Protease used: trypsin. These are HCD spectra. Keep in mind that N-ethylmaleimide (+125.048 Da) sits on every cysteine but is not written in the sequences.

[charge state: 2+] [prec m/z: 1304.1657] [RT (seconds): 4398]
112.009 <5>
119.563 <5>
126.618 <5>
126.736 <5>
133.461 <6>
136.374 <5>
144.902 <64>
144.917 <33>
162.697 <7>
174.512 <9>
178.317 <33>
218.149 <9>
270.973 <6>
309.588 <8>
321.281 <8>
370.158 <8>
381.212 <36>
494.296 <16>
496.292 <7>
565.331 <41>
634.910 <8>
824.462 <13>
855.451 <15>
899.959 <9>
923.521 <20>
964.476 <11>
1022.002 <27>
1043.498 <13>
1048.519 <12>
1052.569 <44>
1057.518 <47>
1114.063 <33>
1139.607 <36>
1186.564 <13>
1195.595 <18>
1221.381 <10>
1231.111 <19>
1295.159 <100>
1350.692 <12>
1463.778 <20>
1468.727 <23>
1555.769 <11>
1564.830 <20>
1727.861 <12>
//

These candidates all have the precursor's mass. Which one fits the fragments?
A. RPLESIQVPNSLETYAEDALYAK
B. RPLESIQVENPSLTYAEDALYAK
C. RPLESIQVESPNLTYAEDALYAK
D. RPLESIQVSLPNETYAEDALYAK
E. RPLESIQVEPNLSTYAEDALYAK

RPLESIQVESPNLTYAEDALYAK, option C.

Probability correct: 99%
Assignments:
- y2, 218.149
- y3, 381.212
- y4, 494.296
- b4, 496.292
- y5, 565.331
- b7, 824.462
- b15-H2O^2, 855.451
- b16^2, 899.959
- b8, 923.521
- b17^2, 964.476
- b18^2, 1022.002
- y9, 1043.498
- b19-H2O^2, 1048.519
- b9, 1052.569
- b19^2, 1057.518
- b20^2, 1114.063
- b10, 1139.607
- b21^2, 1195.595
- b22^2, 1231.111
- parent-H2O^2, 1295.159
- b12, 1350.692
- b13, 1463.778
- y13, 1468.727
- y14, 1555.769
- b14, 1564.830